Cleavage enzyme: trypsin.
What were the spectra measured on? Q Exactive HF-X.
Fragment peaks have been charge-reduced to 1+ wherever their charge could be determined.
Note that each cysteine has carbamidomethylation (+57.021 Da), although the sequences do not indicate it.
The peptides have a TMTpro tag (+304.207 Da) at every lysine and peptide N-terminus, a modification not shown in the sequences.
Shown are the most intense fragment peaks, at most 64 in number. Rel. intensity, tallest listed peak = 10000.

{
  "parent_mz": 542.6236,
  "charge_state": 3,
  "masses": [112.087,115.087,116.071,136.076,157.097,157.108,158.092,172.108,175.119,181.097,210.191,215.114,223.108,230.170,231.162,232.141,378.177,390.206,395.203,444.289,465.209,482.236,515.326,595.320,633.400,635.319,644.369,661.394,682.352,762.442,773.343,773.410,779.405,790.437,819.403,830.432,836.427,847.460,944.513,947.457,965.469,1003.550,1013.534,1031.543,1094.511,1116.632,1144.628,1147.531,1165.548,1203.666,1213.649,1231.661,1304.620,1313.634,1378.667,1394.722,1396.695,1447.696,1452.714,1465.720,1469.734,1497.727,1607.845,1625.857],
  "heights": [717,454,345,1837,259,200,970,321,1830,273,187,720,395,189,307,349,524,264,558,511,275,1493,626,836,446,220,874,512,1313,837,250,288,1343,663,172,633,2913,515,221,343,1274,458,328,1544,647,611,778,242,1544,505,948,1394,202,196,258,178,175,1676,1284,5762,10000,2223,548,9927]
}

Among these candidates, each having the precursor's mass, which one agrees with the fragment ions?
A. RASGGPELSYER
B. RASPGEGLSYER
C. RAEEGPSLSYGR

(C)

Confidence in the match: 99%
Assignments: 112.087 R-NH3 immonium; 136.076 Y immonium; 157.108 y1-H2O; 158.092 y1-NH3; 175.119 y1; 215.114 y2-NH3; 231.162 b1++; 232.141 y2; 378.177 y3-NH3; 390.206 y7++; 395.203 y3; 465.209 y4-NH3; 482.236 y4; 515.326 b2-NH3; 595.320 y5; 633.400 a3; 644.369 b3-NH3; 661.394 b3; 682.352 y6; 762.442 a4; 773.410 b4-NH3; 779.405 y7; 790.437 b4; 819.403 y8-NH3; 830.432 b5-NH3; 836.427 y8; 847.460 b5; 944.513 b6; 947.457 y9-H2O; 965.469 y9; 1003.550 a7; 1013.534 b7-H2O; 1031.543 b7; 1094.511 y10; 1116.632 a8; 1144.628 b8; 1147.531 y11-H2O; 1165.548 y11; 1203.666 a9; 1213.649 b9-H2O; 1231.661 b9; 1394.722 b10; 1625.857 parent